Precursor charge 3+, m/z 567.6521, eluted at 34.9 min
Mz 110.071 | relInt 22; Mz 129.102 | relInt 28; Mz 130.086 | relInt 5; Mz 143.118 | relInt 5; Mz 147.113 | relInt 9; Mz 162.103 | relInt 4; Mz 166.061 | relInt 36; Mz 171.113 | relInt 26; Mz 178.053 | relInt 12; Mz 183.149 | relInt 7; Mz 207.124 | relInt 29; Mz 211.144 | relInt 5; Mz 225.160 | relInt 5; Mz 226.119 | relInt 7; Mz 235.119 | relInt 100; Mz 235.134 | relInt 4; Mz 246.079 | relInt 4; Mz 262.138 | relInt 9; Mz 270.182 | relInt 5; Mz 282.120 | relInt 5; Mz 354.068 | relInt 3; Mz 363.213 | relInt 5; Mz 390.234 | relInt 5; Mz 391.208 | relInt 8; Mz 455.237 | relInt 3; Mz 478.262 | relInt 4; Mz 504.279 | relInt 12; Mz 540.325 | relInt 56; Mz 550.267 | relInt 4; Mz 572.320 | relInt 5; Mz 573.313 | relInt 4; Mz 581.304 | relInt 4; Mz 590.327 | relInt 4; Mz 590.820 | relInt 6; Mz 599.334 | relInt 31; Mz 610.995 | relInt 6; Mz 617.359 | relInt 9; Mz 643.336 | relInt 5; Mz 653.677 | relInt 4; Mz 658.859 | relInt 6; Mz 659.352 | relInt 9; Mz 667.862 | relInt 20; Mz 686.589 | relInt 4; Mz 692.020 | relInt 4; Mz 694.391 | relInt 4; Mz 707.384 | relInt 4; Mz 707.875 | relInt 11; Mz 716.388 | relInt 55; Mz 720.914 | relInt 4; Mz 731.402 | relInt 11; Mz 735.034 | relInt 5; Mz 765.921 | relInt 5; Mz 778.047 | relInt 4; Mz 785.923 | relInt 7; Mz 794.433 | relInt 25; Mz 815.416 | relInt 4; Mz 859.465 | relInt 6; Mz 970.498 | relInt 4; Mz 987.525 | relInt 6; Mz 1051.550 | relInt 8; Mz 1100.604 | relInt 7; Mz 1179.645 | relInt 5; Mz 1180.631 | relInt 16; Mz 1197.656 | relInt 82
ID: LGVPHPLQQNLNKDK
Est. probability: 0.99
Other contenders: none in contention
Mods: none
Precursor error: -1.5 ppm
Matched intensity: 75%
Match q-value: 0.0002
Organism: Glycine max
Precursor neutral mass: 1699.934 Da
What each peak is:
y1: 147.113
y2: 262.138
y3: 390.234
y4: 504.279
y5: 617.359
y6: 731.402
y7: 859.465
y8: 987.525
y9: 1100.604
y11(2+): 667.862
y12(2+): 716.388
y13(2+): 765.921
y14(2+): 794.433
b2: 171.113
b3: 270.182
b11: 1197.656
b11(2+): 599.334
y1-18: 129.102
y1-17: 130.086
y8-17: 970.498
y11-18(2+): 658.859
y11-17(2+): 659.352
y12-18(2+): 707.384
y12-17(2+): 707.875
y14-17(2+): 785.923
b11-18: 1179.645
b11-17: 1180.631
b11-18(2+): 590.327
b11-17(2+): 590.820
a2: 143.118
internal PL-28: 183.149
internal PH-28: 207.124
internal PL: 211.144
internal PH: 235.119
internal GVPH: 391.208
internal PHPLQ: 573.313
internal PLQQN: 581.304
internal PLQQNL: 694.391
H immonium: 110.071

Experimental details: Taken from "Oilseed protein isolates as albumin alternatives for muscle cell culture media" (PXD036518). Experimental condition: organism: Glycine max; material: soybean protein isolate; extract: alkaline extraction, acid precipitation, soluble at pH 7.2, ultrafiltration 3 kDa. Peptides were generated by digestion with trypsin. Peptides were fragmented with HCD and the spectra were recorded on Orbitrap Exploris 480.